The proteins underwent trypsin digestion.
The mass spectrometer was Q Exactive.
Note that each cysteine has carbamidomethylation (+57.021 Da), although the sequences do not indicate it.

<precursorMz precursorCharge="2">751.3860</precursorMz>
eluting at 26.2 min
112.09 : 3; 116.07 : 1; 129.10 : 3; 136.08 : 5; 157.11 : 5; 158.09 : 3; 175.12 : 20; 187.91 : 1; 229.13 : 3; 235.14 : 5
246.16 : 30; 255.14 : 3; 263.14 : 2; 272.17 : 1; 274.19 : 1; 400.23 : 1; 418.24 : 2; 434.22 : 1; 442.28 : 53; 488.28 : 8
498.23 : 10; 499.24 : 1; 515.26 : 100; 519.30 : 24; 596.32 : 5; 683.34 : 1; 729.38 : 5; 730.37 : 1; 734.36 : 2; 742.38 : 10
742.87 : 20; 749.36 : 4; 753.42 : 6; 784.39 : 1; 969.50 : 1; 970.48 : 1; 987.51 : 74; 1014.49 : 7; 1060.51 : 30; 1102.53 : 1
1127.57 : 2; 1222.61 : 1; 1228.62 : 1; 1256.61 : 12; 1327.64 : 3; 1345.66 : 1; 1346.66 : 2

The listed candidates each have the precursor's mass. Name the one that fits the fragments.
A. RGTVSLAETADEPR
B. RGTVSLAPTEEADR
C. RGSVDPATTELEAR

C. Count the b and y ions that match: 4 for A, 3 for B and 14 for C.

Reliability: 0.99
Ions assigned: 515.26 (b5), 987.51 (y9), 246.16 (y2), 742.87 (p-NH3++), 175.12 (y1), 1256.61 (b12), 498.23 (b5-NH3), 742.38 (p-H2O++), 488.28 (y4), 1014.49 (b10), 157.11 (y1-H2O), 229.13 (y2-NH3), 1327.64 (b13), 158.09 (y1-NH3), 112.09 (imm. R-NH3), 1346.66 (y13 iso1), 1127.57 (b11), 1345.66 (y13), 683.34 (b7), 400.23 (b4), 969.50 (y9-H2O), 970.48 (y9-NH3), 1102.53 (y10), 784.39 (b8), 1228.62 (a12), 434.22 (b9-H2O++)
Probable second peptide in the scan: YVSDQRPVDGPLR (2+), giving 263.14 (b2), 442.28 (y4), 749.36 (b6), 753.42 (y7), 1060.51 (b9)